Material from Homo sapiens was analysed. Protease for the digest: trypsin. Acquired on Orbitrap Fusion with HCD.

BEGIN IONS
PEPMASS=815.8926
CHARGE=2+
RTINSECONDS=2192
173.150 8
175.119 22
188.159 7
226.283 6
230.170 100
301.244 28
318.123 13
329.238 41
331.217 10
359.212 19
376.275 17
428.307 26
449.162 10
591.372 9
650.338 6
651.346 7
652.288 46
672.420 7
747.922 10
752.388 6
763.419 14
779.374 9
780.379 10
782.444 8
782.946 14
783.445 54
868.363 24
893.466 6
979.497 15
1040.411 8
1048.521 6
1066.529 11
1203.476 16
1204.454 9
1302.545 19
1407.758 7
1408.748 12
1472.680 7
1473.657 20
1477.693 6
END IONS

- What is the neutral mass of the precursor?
  (m/z − 1.00728) × 2 = 1629.771 Da.

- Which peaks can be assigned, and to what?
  [(175.119, "y1"), (652.288, "y5"), (868.363, "y7"), (1040.411, "y9"), (1203.476, "y10"), (1302.545, "y11"), (329.238, "b1"), (428.307, "b2"), (591.372, "b3"), (763.419, "b5"), (979.497, "b7"), (1066.529, "b8"), (318.123, "y2-NH3"), (449.162, "y3-NH3"), (1048.521, "b8-H2O"), (301.244, "a1"), (230.170, "tag ion")]

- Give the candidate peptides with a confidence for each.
  * (tmt)-VVYGDTDSVMC(cam)R (0.99)

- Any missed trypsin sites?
  None.

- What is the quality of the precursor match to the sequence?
  We calculate m/z 815.8920, so the error is +0.8 ppm.

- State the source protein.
  DNA polymerase delta catalytic subunit (POLD1, P28340), residues 751 to 762.

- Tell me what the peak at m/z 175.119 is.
  The ion at m/z 175.119 is y1, corresponding to the last residue (R), charge 1+.